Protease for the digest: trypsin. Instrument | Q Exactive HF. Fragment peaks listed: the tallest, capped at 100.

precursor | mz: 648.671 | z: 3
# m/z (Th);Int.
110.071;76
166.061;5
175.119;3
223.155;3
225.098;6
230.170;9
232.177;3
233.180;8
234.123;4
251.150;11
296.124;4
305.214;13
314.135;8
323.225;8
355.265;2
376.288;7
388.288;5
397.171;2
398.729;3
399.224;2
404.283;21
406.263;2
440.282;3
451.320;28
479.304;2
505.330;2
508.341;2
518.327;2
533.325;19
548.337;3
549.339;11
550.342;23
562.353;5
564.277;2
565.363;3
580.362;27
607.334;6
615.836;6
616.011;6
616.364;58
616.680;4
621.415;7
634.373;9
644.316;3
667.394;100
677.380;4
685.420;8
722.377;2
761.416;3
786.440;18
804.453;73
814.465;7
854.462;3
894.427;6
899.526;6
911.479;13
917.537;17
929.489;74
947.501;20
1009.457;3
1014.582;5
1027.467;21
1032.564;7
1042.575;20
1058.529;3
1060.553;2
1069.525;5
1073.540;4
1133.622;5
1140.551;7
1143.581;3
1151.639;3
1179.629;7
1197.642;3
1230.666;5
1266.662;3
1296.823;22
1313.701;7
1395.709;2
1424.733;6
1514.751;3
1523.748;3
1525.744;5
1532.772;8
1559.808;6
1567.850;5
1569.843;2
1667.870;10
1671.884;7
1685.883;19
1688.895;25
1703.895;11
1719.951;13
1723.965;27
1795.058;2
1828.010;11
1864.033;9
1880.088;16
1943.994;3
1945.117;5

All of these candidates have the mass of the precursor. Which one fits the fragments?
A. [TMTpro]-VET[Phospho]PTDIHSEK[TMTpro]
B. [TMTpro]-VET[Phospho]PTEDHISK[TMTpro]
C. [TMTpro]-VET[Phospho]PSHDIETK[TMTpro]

Choice A, [TMTpro]-VET[Phospho]PTDIHSEK[TMTpro]. Matched b and y ions per candidate: 13 for A, 7 for B and 6 for C.

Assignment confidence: firm, 99%
Fragment assignments: 451.32: y1, 580.36: y2, 667.39: y3, 804.45: y4, 917.54: y5, 1032.56: y6, 1133.62: y7, 1230.67: y8, 615.84: y8^2+, 404.28: b1, 533.33: b2, 1027.47: b6, 1140.55: b7, 562.35: y2-18, 786.44: y4-18, 899.53: y5-18, 1313.70: y9-98, 616.36: b3-98, 814.47: b5-98, 894.43: b5-18, 929.49: b6-98, 1009.46: b6-18, 1042.58: b7-98, 1179.63: b8-98, 1266.66: b9-98, 1395.71: b10-98, 376.29: a1, 505.33: a2, 616.01: prec-98^3+, 1943.99: prec, 223.16: int IH-28, 225.10: int HS, 251.15: int IH, 296.12: int PTD-18, 314.14: int PTD, 564.28: int PTDIH, 110.07: immonium H, 305.21: intact tag